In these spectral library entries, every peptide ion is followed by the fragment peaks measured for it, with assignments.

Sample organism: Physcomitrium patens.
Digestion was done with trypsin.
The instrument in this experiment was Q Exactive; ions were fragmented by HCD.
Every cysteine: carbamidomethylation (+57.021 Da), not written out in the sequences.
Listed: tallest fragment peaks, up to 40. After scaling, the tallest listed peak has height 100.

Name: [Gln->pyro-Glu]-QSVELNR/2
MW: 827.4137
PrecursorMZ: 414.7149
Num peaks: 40
102.06 18 Imm-E
120.08 14
121.08 8
129.10 14
131.06 13
131.08 6
136.08 6
149.07 6
161.09 13
171.06 7
171.08 7 a2
175.12 31 y1
179.11 15
183.15 10
185.17 10
189.12 69
199.12 26
199.18 100
211.14 11
213.16 7
217.13 33
227.18 83
229.12 11
252.13 10
270.14 9 a3
272.14 14 y2-NH3
280.13 9 b3-H2O
288.20 9
289.16 29 y2
293.19 17
298.14 7 b3
397.19 13
402.25 62 y3
407.27 11
495.29 12
513.28 24 y4-H2O
531.29 52 y4
583.33 39
603.31 19
716.38 8
Estimated probability: 0.98

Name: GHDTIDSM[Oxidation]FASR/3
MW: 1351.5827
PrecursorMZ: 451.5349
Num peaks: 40
102.06 12
110.07 16 Imm-H
120.08 100 Imm-F
121.08 17
130.09 11
131.10 13
136.08 23
157.13 13
158.09 13 y1-NH3
171.11 15
175.12 53 y1
178.06 12
179.11 10
181.06 25
186.09 11
187.16 19
195.09 24 b2
199.07 18
203.12 15
217.08 88
217.12 18
229.12 12
231.13 9
245.08 64
248.63 11
262.15 18 y2
281.15 10
283.14 12
333.19 34 y3
347.17 44
411.16 16 b4
418.52 10
474.27 11
480.26 54 y4
510.23 60
657.30 70
672.32 10
673.32 10
687.31 11
708.29 11 b7-H2O
Estimated probability: 0.99